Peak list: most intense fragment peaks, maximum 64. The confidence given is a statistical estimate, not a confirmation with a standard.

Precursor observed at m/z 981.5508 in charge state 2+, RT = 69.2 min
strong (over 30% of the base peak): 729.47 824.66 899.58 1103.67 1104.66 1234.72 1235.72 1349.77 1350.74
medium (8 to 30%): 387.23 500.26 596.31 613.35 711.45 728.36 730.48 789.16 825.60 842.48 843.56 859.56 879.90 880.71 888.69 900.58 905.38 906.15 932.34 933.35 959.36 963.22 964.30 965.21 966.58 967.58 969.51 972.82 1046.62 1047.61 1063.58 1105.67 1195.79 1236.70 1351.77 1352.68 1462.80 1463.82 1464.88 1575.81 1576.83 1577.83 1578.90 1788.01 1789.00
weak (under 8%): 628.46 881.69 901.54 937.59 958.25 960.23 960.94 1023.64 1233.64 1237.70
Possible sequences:
1. VSQANIDMGFGITKLVIR, probability 99%
Molecular formula: C87H148N24O25S
Bond coverage: 14 of 17
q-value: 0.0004
Precursor neutral mass: 1961.087 Da
Order not shown by the fragments: V1-S2, K14-L15, V16-I17
Marked peaks:
  387.23 y3
  500.26 b5 or y4
  596.31 b6-17
  613.35 b6
  628.46 y5
  711.45 y6-18 or b7-17
  728.36 b7
  729.47 y6
  730.48 y6+i
  789.16 y14^2
  824.66 y15^2
  842.48 y7
  888.69 y16^2
  899.58 y8
  900.58 y8+i
  972.82 precursor-18^2
  1046.62 y9
  1047.61 y9+i
  1063.58 b10
  1103.67 y10
  1104.66 y10+i
  1233.64 b12
  1234.72 y11
  1235.72 y11+i
  1349.77 y12
  1350.74 y12+i
  1462.80 y13
  1463.82 y13+i
  1575.81 b15
  1576.83 y14
  1577.83 y14+i
  1788.01 b17
  1789.00 b17+i

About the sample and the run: Organisms in this study: Streptococcus agalactiae FSL S3-026 and Streptococcus dysgalactiae subsp. equisimilis SK1249. The study examines how the multidomain architecture of the Streptococcus dysgalactiae phage endolysin PlySK1249 (amidase, LysM binding and CHAP endopeptidase domains) contributes to lysis and how host cell wall proteases cleave it. LC-MS/MS was used for three purposes: peptidoglycan digests from the full enzyme and truncated constructs, gel bands of proteolysed endolysin, and size-exclusion fractions of a cell wall protein extract, to identify the proteases. Peptidoglycan digests were filtered (5 kDa) and C18-desalted; gel bands and FASP-digested fractions were trypsin-digested. Nano-LC C18 reversed phase, data-dependent HCD on Q Exactive Plus or Orbitrap Fusion. Digestion of the proteins employed trypsin. Expect fragment mass errors of up to 0.5 m/z.